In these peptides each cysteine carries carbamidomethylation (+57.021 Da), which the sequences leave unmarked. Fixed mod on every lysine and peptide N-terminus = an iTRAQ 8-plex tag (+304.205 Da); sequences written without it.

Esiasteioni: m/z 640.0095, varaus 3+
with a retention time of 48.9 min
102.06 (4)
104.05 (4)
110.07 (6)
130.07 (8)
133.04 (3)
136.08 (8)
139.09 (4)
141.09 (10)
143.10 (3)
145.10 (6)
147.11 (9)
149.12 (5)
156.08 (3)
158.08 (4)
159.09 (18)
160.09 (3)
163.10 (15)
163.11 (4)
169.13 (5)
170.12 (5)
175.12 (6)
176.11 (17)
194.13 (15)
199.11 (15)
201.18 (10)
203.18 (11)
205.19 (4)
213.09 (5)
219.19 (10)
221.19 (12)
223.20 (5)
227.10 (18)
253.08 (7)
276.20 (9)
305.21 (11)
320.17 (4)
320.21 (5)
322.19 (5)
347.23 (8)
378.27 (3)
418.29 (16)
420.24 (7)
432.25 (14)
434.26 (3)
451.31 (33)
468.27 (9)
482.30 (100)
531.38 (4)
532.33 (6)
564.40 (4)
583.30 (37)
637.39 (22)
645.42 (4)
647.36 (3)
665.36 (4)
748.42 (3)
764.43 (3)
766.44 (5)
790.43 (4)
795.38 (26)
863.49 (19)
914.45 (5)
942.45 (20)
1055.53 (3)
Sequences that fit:
1. YDPDFIPEWK, very strong
PTMs: only the fixed ones; Monoisotopic mass: 1917.0134 Da; Matched intensity: 34%; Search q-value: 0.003; Source protein: Protein mesh (C7M84_003489, A0A423TMW9); Protein positions: 829-838; Measured neutral mass: 1917.007 Da; Specificity: one end was not made by the enzyme; Order not fixed by the main ion series: P3-D4
Assigned peaks:
102.06 (4) (imm. E)
104.05 (4) (?)
110.07 (6) (?)
130.07 (8) (?)
133.04 (3) (?)
136.08 (8) (imm. Y)
139.09 (4) (?)
141.09 (10) (?)
143.10 (3) (?)
145.10 (6) (?)
147.11 (9) (?)
149.12 (5) (?)
156.08 (3) (?)
158.08 (4) (?)
159.09 (18) (imm. W)
160.09 (3) (?)
163.10 (15) (?)
163.11 (4) (?)
169.13 (5) (?)
170.12 (5) (?)
175.12 (6) (?)
176.11 (17) (?)
194.13 (15) (?)
199.11 (15) (?)
201.18 (10) (?)
203.18 (11) (?)
205.19 (4) (?)
213.09 (5) (?)
219.19 (10) (?)
221.19 (12) (?)
223.20 (5) (?)
227.10 (18) (?)
253.08 (7) (?)
276.20 (9) (?)
305.21 (11) (?)
320.17 (4) (?)
320.21 (5) (?)
322.19 (5) (?)
347.23 (8) (?)
378.27 (3) (?)
418.29 (16) (?)
420.24 (7) (?)
432.25 (14) (y4^2+)
434.26 (3) (?)
451.31 (33) (y1)
468.27 (9) (b1)
482.30 (100) (?)
531.38 (4) (?)
532.33 (6) (?)
564.40 (4) (?)
583.30 (37) (b2)
637.39 (22) (y2)
645.42 (4) (?)
647.36 (3) (?)
665.36 (4) (?)
748.42 (3) (y3-H2O)
764.43 (3) (?)
766.44 (5) (y3)
790.43 (4) (?)
795.38 (26) (b4)
863.49 (19) (y4)
914.45 (5) (a5)
942.45 (20) (b5)
1055.53 (3) (b6)

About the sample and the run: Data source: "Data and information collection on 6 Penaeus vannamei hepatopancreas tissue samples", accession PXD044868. The sample was taken from Penaeus vannamei. The sample: material: hepatopancreas; treatment: white spot syndrome virus infection; time: 12 h post infection. Digestion: trypsin. Run on Q Exactive HF.